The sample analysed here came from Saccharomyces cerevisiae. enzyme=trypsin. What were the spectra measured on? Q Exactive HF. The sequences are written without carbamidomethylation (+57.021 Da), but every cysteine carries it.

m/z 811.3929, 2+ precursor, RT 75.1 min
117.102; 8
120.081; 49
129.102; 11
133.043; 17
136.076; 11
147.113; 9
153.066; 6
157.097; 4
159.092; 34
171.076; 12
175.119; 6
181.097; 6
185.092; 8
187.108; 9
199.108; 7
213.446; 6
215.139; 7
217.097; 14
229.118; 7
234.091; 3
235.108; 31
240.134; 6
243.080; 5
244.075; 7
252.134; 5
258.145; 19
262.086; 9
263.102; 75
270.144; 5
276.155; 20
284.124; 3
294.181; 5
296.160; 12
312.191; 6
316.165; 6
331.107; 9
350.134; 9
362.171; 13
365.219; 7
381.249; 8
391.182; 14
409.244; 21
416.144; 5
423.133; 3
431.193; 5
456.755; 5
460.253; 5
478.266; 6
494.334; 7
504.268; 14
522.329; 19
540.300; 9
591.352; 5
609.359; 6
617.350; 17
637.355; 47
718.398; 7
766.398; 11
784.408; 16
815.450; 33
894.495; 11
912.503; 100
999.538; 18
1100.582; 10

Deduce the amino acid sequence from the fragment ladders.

The precursor, m/z 811.3929 with charge state 2+, has neutral mass 1620.771 Da.

y ladder as read from the C-terminus, with water plus a proton (19.018) as the base:
y1 147.113: +128.095 = K
y2 276.155: +129.042 = E
y3 391.182: +115.027 = D
y4 504.268: +113.086 = L/I
y5 617.350: +113.082 = L/I
y6 718.398: +101.048 = T
y7 815.450: +97.052 = P
y8 912.503: +97.053 = P
y9 999.538: +87.035 = S
y10 1100.582: +101.044 = T
Interval from the last y ion to the full peptide (MH+): 521.20 = a gap that this step does not resolve

b ladder, read from the N-terminal end, beginning with a proton (1.007):
b2 263.102: +262.095 = a gap that may be D + F, or M + M (this step gives no order)
b3 362.171: +99.069 = V

Across the two ladders, b 362.171 to the complement of y 1100.582: 160.03 = C(+57.02)

The steps fix [gap 262.095]VCTSPPTLLDEK, where a mass stands for residues that they leave open. Mass does not tell L from I, so L stands for either.

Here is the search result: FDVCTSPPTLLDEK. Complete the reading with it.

FD weighs 262.095, for the gap of 262.095.
Calculated mass 1620.771 Da; observed 1620.771 Da.

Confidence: 99%
Fragment matches:
ion	m/z
immonium F	120.08
y1-H2O	129.10
immonium C(cam)	133.04
y1	147.11
int SP-CO	157.10
int PT-H2O	181.10
int SP	185.09
int PT	199.11
int TL	215.14
int LD	229.12
int CT-CO	234.09
a2	235.11
int CT-H2O	244.08
y2-H2O	258.15
int CT	262.09
b2	263.10
y2	276.16
int PTL-H2O	294.18
int PPT	296.16
int PTL	312.19
b3	362.17
y3	391.18
int PPTL	409.24
y8²⁺	456.76
y4	504.27
int PPTLL	522.33
int PTLLD	540.30
y5	617.35
int PPTLLD	637.36
y6	718.40
y7	815.45
y8-H2O	894.50
y8	912.50
y9	999.54
y10	1100.58